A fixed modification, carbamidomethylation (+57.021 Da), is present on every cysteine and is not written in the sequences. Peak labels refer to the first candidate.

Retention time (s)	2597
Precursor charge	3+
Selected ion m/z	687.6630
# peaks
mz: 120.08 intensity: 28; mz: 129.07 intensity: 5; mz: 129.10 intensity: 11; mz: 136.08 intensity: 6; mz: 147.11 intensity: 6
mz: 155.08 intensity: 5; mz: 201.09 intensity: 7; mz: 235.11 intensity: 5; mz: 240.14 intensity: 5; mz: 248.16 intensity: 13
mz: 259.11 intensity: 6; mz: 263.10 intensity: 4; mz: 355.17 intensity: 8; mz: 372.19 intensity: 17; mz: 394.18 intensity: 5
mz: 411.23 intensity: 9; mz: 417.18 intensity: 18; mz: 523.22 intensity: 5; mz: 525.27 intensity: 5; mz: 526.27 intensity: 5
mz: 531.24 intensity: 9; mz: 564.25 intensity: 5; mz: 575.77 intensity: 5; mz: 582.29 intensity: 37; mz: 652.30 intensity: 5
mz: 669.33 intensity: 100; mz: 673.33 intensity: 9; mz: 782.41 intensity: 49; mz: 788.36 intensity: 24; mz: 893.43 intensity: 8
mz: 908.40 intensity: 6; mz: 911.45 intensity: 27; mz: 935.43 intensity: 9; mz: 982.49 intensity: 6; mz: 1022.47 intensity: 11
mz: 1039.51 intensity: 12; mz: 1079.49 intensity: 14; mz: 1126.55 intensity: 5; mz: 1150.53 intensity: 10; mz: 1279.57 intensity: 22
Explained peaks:
y(1)+: 147.11
y(2)+: 248.16
y(3)+: 411.23
y(4)+: 525.27
y(5)+: 582.29
y(6)+: 669.33
y(7)+: 782.41
y(8)+: 911.45
y(9)+: 982.49
y(10)+: 1039.51
y(11)+: 1126.55
b(3)+: 372.19
b(5)+: 526.27
b(6)+: 673.33
b(7)+: 788.36
b(8)+: 935.43
b(9)+: 1022.47
b(10)+: 1079.49
b(11)+: 1150.53
b(11)++: 575.77
b(12)+: 1279.57
y(1)-H2O+: 129.10
y(6)-NH3+: 652.30
b(2)-H2O+: 240.14
b(3)-NH3+: 355.17
b(10)-H2O++: 531.24
GA internal: 129.07
PG internal: 155.08
AE internal: 201.09
FS internal: 235.11
SGN internal: 259.11
FD internal: 263.10
PGFD internal: 417.18
PGFDF internal: 564.25
immonium F: 120.08
immonium Y: 136.08
Top candidate: KENPGFDFSGAEISGNYTK (prob. 0.99)
Modified residues: none
Molecular formula: C91H133N23O32
Explained intensity: 96%
Backbone bonds with an ion: 15 of 18

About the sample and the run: Sample origin: Homo sapiens. Fragmentation | HCD.